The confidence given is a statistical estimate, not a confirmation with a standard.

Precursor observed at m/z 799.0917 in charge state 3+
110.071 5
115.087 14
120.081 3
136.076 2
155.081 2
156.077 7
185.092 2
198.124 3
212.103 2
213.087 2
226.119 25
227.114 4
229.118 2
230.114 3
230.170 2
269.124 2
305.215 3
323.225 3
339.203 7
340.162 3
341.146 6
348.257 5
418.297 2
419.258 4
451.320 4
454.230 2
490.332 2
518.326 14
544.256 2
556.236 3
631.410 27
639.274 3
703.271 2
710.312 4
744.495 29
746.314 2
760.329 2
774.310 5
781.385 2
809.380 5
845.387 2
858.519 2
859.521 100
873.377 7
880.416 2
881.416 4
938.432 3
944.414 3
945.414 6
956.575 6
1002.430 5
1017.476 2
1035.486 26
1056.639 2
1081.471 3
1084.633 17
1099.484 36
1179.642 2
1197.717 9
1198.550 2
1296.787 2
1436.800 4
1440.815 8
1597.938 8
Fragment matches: 110.071 is imm H; 155.081 is internal PG; 156.077 is y1; 185.092 is internal DP-CO; 198.124 is internal PQ-CO; 212.103 is internal PGG; 213.087 is internal DP; 226.119 is internal PQ; 227.114 is y2; 229.118 is internal LD; 269.124 is internal PGGG; 305.215 is whole tag; 339.203 is internal PQL; 340.162 is internal PGGGA; 341.146 is internal DPQ; 419.258 is b1; 454.230 is internal LDPQ; 490.332 is a2; 518.326 is b2; 544.256 is y5; 631.410 is b3; 744.495 is b4; 760.329 is y7; 859.521 is b5; 881.416 is y10-CH4SO; 938.432 is y11-CH4SO; 945.414 is y10; 956.575 is b6; 1002.430 is y11; 1035.486 is y12-CH4SO; 1056.639 is a7; 1081.471 is y12-H2O; 1084.633 is b7; 1099.484 is y12; 1197.717 is b8; 1198.550 is y13; 1296.787 is b9
Ranked matches:
1. (tmtpro)-NVLLDPQLVPGGGASEM(ox)AVAH, probability 99%
Calculated monoisotopic mass: 2394.2538 Da | Precursor error: -0.2 ppm | Explained intensity: 79% | Cleavages seen: 15 of 20 | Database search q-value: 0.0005 | Species: Rattus norvegicus | Peptide ends: one end was not made by the enzyme

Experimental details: The sample is from Rattus norvegicus. The sample: material: hippocampus; time: aged (70 weeks old at start); tmt mix: ethanol gavage and water gavage rats; fraction: 1. Digestion was done with trypsin. Analysis was carried out on Q Exactive HF.